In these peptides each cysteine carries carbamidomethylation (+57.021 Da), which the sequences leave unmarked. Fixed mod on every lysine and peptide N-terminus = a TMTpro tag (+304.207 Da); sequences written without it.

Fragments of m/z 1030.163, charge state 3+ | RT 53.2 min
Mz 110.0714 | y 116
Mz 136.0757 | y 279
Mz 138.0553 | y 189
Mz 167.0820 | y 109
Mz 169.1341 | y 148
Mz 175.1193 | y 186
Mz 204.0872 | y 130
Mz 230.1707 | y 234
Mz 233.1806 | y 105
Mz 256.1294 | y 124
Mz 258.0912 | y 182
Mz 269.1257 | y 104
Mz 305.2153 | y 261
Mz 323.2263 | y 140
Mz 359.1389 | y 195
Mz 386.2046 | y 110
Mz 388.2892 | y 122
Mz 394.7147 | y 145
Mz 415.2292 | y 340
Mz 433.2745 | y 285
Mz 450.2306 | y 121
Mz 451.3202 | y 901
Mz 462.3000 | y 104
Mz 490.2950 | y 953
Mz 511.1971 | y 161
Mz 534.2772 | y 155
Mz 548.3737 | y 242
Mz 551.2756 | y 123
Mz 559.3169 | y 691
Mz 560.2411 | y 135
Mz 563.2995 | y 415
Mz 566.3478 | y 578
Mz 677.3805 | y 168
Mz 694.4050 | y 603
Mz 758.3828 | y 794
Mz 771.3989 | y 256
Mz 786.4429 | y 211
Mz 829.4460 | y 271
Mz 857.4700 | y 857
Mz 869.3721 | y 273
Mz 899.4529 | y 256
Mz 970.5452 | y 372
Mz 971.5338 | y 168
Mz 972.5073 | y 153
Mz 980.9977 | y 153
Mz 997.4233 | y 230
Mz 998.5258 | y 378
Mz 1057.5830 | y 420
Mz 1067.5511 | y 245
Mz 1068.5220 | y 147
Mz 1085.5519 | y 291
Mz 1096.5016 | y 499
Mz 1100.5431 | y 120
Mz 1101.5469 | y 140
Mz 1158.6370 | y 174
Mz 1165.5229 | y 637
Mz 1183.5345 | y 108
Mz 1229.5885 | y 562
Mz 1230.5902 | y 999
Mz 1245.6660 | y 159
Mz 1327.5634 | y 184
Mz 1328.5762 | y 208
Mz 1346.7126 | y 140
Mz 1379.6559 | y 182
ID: QGS(ph)PDQVSPVSEM(ox)TSTSLYQDK
Confidence in the match: 99%
Could also be: none in contention
Modifications: phosphorylation on S3 and oxidation on M13 | Calculated mass: 3087.4605 Da | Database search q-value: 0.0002 | Protein match: Microtubule-associated protein 1B (MAP1B, P46821) | Taxon: Homo sapiens | Order not fixed by the main ion series: S3-D5, P9-V10, S11-M13
Ions assigned:
m/z 136.08: imm Y
m/z 305.22: intact tag
m/z 433.27: b1
m/z 451.32: y1
m/z 462.30: a2
m/z 490.30: b2
m/z 559.32: b3-H3PO4
m/z 560.24: int(PVSEM(ox))
m/z 566.35: y2
m/z 677.38: y3-NH3
m/z 694.41: y3
m/z 771.40: b5-H3PO4
m/z 857.47: y4
m/z 869.37: b5
m/z 899.45: b6-H3PO4
m/z 970.55: y5
m/z 997.42: b6
m/z 998.53: b7-H3PO4
m/z 1057.58: y6
m/z 1085.55: b8-H3PO4
m/z 1096.50: b7
m/z 1101.55: y17-H2O++
m/z 1158.64: y7
m/z 1165.52: b8-H2O
m/z 1183.53: b8
m/z 1245.67: y8
m/z 1346.71: y9
m/z 1379.66: b10

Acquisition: Taxon: Homo sapiens. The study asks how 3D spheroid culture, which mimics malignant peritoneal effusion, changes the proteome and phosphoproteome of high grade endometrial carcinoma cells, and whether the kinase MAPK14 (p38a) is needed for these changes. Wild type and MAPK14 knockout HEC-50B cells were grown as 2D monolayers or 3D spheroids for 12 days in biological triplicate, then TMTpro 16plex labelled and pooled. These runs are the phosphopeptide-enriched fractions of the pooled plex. enzyme=trypsin. The measurements used Orbitrap Exploris 480 as the mass spectrometer and HCD for fragmentation.